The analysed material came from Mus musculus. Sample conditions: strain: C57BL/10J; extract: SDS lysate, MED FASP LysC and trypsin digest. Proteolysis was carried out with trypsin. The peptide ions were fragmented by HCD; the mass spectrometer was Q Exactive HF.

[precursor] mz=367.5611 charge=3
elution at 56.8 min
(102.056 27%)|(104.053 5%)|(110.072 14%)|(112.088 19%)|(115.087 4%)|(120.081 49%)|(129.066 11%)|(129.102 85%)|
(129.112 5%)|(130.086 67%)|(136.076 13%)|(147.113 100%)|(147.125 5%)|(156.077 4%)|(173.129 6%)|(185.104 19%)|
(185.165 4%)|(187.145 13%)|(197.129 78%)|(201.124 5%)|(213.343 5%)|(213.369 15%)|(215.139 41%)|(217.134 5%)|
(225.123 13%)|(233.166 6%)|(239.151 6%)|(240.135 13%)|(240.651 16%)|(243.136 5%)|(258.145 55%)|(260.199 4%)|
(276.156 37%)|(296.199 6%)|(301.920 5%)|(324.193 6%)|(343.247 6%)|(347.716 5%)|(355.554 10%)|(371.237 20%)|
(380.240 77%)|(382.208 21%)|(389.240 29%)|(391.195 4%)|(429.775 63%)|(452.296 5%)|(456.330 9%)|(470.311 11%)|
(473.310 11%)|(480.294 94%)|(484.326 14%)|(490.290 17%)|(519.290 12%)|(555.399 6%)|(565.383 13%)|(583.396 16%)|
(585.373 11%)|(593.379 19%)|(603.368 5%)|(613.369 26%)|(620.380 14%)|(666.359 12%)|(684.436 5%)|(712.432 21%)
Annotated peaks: y1 = 147.113; y2 = 276.156; y3 = 389.240; y4 = 490.290; y5 = 603.368; y6 2+ = 380.240; y7 2+ = 429.775; b2 = 243.136; b6 = 712.432; y1-H2O = 129.102; y1-NH3 = 130.086; y2-H2O = 258.145; y6-H2O 2+ = 371.237; b2-H2O = 225.123; b3-H2O = 324.193; b4-H2O = 480.294; b4-H2O 2+ = 240.651; b5-H2O = 593.379; b6-H2O 2+ = 347.716; a1 = 102.056; a2 = 215.139; a6 = 684.436; int. VRLT = 470.311; int. RLTI = 484.326; Imm-R-NH3 = 112.088; Imm-R = 129.112
Call: ELVRLTIEK - near certain
Chemical formula: C49H89N13O15
Monoisotopic mass: 1099.6601 Da
Intensity explained: 65%
Bond coverage: 7 of 8
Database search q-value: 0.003
Protein: CRK SH3-binding GNRP (Rapgef1, Q3UHC1)
Protein positions: 217-225
Species: Mus musculus
Residues the ladder does not order: E1-L2